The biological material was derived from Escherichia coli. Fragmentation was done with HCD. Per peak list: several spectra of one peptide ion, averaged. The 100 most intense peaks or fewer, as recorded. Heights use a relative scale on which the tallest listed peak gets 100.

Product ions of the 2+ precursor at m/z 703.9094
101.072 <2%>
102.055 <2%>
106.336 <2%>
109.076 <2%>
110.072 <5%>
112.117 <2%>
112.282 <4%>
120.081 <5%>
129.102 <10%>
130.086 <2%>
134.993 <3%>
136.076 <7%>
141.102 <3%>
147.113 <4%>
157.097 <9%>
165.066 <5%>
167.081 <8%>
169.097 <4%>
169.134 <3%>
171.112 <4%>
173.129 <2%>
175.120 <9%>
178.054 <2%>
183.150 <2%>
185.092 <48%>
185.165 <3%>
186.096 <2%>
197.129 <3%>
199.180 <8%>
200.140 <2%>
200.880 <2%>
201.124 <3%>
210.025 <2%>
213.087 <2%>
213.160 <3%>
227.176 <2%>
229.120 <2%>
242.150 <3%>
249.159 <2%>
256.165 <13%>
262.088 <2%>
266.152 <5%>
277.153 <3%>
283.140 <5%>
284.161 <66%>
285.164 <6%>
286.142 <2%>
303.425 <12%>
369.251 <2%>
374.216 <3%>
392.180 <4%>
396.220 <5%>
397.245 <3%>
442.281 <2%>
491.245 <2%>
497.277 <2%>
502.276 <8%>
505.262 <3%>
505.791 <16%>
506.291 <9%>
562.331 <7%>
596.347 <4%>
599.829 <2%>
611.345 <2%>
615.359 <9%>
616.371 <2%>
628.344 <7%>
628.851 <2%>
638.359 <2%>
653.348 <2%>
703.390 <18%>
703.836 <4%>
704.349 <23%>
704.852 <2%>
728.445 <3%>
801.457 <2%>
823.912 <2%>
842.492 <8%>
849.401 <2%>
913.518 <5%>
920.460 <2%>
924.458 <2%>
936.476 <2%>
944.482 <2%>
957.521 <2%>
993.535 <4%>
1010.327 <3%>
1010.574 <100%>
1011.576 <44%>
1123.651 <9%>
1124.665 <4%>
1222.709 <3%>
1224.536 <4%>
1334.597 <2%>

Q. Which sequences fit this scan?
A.
#1 (+42.01)-AAVLPANLIQAQR	99%

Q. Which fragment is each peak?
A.
  101.072 immonium Q
  141.102 int(PA-CO)
  157.097 a2
  167.081 b2-H2O
  169.097 int(PA)
  171.112 int(AV)
  175.120 y1
  185.092 b2
  185.165 int(VL-CO)
  186.096 b2 isotope
  199.180 int(LI-CO)
  213.160 int(VL)
  227.176 int(LI)
  242.150 int(IQ)
  256.165 a3
  266.152 b3-H2O
  283.140 int(PAN)
  284.161 b3
  285.164 y2-H2O
  369.251 a4
  374.216 y3
  396.220 int(LPAN)
  397.245 b4
  497.277 y9-NH3++
  502.276 y4
  505.791 y9++
  506.291 y9++ isotope
  562.331 y10++
  615.359 y5
  616.371 y5 isotope
  728.445 y6
  842.492 y7
  913.518 y8
  993.535 y9-NH3
  1010.574 y9
  1011.576 y9 isotope
  1123.651 y10
  1124.665 y10 isotope
  1222.709 y11

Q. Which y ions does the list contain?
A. y1, y3, y4, y5, y6, y7, y8, y9, y10 and y11.